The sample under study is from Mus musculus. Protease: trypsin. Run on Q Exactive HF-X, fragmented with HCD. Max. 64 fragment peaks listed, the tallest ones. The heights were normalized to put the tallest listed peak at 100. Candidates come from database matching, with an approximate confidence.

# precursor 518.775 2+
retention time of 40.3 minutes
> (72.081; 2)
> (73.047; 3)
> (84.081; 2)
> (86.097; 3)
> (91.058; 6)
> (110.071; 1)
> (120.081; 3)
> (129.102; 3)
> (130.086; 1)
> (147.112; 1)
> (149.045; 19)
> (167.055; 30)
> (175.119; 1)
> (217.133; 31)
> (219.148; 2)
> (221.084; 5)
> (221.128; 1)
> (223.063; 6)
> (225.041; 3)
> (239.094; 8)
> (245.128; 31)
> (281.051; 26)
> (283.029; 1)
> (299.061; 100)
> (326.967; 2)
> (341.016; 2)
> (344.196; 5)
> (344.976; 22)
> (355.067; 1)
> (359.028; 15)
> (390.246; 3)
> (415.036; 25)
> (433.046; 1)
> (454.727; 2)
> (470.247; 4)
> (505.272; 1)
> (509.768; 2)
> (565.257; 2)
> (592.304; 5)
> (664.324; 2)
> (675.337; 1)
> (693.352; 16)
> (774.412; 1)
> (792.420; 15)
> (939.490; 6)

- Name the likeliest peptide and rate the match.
  PFVTSDRSK
Certainty: 99%

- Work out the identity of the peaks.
  imm. V 72.081 | imm. K-NH3 84.081 | imm. F 120.081 | y1-H2O 129.102 | y1-NH3 130.086 | y1 147.112 | a2 217.133 | b2 245.128 | b3 344.196 | y3 390.246 | y8^2 470.247 | y4 505.272 | parent-H2O^2 509.768 | y5 592.304 | y6-H2O 675.337 | y6 693.352 | y7-H2O 774.412 | y7 792.420 | y8 939.490

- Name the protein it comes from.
  Large ribosomal subunit protein uL24 (Rpl26, P61255), residues 5 to 13; it is shared, with other genes numbering 1.

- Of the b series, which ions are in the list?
  b2 and b3.

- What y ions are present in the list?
  y1, y3, y4, y5, y6, y7 and y8.